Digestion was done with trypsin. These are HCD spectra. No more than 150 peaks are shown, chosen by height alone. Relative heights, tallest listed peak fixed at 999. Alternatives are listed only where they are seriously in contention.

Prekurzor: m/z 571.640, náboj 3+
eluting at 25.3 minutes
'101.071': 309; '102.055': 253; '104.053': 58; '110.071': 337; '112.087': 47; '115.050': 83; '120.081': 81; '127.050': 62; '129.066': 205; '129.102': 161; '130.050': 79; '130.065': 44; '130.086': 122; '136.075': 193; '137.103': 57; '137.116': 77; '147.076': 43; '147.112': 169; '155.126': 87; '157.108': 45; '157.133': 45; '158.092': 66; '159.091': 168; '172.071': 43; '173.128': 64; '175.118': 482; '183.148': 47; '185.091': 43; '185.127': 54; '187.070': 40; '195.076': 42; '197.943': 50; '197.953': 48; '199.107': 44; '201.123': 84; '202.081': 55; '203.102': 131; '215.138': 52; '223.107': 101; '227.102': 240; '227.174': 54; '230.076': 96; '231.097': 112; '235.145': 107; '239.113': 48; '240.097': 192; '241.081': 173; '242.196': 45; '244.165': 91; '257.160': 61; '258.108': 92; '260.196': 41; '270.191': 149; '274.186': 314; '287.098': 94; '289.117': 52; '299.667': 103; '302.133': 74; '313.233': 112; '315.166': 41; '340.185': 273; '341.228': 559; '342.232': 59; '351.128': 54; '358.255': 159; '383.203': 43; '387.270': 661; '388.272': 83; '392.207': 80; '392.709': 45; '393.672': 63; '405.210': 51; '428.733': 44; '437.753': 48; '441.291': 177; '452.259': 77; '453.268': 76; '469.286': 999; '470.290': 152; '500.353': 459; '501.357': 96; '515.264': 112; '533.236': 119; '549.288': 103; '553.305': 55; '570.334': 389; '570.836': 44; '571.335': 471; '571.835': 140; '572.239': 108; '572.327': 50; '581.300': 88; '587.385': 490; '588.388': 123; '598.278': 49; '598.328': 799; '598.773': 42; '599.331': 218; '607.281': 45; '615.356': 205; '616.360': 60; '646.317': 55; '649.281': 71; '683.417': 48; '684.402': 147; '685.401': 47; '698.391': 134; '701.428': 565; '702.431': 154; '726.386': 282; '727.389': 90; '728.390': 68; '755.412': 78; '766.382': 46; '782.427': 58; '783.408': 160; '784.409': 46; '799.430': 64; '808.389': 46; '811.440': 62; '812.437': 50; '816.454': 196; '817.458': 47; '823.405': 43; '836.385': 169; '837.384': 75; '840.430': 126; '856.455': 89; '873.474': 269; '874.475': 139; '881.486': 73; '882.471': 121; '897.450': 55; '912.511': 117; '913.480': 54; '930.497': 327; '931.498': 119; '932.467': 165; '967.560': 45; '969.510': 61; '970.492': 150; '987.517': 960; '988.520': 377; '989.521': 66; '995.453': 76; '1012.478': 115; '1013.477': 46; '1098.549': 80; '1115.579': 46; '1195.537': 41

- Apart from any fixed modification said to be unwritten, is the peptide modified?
  Nope.

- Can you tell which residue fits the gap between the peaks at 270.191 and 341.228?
  The gap equals 71.037 and corresponds to alanine (A), which has a residue mass of 71.037.

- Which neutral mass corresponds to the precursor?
  Using (m/z − 1.00728) × 3, the mass is 1711.898 Da.

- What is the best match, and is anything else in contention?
  1) RLAQEQGGGDNSLLVR (prob. 99%)

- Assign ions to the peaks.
  469.286 = b4, 987.517 = y10, 598.328 = b5, 387.270 = y3, 701.428 = y6, 341.228 = b3, 587.385 = y5, 175.118 = y1, 500.353 = y4, 570.334 = a5, 988.520 = y10 isotope, 930.497 = y9, 274.186 = y2, 101.071 = imm(Q), 726.386 = b6, 873.474 = y8, 102.055 = imm(E), 599.331 = b5 isotope, 816.454 = y7, 240.097 = int. QE-H2O, 441.291 = a4, 783.408 = b7, 702.431 = y6 isotope, 470.290 = b4 isotope, 970.492 = y10-NH3, 270.191 = b2, 684.402 = y6-NH3, 874.475 = y8 isotope, 698.391 = a6, 840.430 = b8, 588.388 = y5 isotope, 931.498 = y9 isotope, 1012.478 = b10, 313.233 = a3, 235.145 = b4++, 549.288 = y11-H2O++, 299.667 = b5++, 230.076 = int. DN, 501.357 = y4 isotope, 287.098 = int. GDN, 258.108 = int. QE, 727.389 = b6 isotope, 856.455 = y8-NH3, 581.300 = b5-NH3, 201.123 = int. SL, 115.050 = int. GG, 388.272 = y3 isotope, 1098.549 = y11-NH3, 392.207 = b7++, 755.412 = a7, 452.259 = b4-NH3, 995.453 = b10-NH3, 728.390 = b6 2nd isotope, 158.092 = y1-NH3, 989.521 = y10 2nd isotope, 799.430 = y7-NH3, 173.128 = int. SL-CO, 969.510 = y10-H2O, 257.160 = y2-NH3, 342.232 = b3 isotope, 202.081 = int. NS, 897.450 = b9, 227.174 = int. LL, 185.127 = int. LA, 812.437 = a8, 598.278 = b12-H2O++, 683.417 = y6-H2O, 817.458 = y7 isotope, 112.087 = imm(R-NH3), 685.401 = y6-NH3 isotope, 784.409 = b7 isotope, 766.382 = b7-NH3, 1013.477 = b10 isotope, 1115.579 = y11, 607.281 = b12++, 157.108 = y1-H2O, 157.133 = int. LA-CO, 242.196 = a2, 392.709 = b7++ isotope, 428.733 = y8-NH3++, 383.203 = b7-H2O++, 172.071 = int. GGG, 823.405 = b8-NH3, 315.166 = int. NSL, 1195.537 = b12-H2O

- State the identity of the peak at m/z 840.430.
  The identity of the m/z 840.430 peak is b8: the first 8 residues (RLAQEQGG), charge 1+.

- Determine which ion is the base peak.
  m/z 469.286 corresponds to b4, i.e. the first 4 residues (RLAQ), charge 1+.

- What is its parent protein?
  Vacuolar protein sorting-associated protein 51 homolog (VPS51, Q9UID3), residues 355 to 370.

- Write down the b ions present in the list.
  b2, b3, b4, b5, b6, b7, b8, b9, b10 and b12.